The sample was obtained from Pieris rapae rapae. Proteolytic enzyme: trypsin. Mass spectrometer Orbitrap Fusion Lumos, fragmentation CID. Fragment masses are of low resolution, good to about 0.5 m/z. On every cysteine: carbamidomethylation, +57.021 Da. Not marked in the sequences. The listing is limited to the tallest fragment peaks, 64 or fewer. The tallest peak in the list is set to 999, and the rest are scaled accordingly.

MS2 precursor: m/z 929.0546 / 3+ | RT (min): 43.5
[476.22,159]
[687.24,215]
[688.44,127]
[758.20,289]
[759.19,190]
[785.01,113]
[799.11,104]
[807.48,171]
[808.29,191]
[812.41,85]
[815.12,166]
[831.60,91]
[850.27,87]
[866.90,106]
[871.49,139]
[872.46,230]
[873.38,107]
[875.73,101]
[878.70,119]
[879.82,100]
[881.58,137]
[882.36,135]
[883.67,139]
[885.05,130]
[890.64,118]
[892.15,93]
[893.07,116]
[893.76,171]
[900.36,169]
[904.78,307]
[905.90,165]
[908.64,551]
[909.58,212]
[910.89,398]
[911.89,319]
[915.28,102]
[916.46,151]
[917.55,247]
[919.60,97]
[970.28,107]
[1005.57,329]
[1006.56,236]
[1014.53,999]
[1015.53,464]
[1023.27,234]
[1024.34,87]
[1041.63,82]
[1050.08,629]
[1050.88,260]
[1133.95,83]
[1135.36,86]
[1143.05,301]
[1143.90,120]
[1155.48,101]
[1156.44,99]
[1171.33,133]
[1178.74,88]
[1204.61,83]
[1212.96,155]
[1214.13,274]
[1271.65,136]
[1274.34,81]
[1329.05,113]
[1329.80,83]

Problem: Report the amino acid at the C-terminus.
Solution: It is arginine (R).

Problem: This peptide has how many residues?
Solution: Residue count: 25.

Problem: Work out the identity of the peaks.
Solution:
y4 476.22
y9 1023.27
y11 1274.34
y16^2 908.64
y18^2 1014.53
y19^2 1050.08
y20^2 1143.05
y21^2 1178.74
y22^2 1214.13
y23^2 1271.65
y24^2 1329.05
b6 687.24
b7 758.20
b9 970.28
b11 1171.33
b21^2 1155.48
b22^2 1212.96
b17-H2O^2 916.46
y9 M+1 1024.34

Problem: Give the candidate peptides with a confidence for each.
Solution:
1. KDDAAWAPDSNPQDNHSEESDDVSR 0.99

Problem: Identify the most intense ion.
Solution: Assignment for m/z 1014.53: y18^2, i.e. the last 18 residues (PDSNPQDNHSEESDDVSR), charge 2+.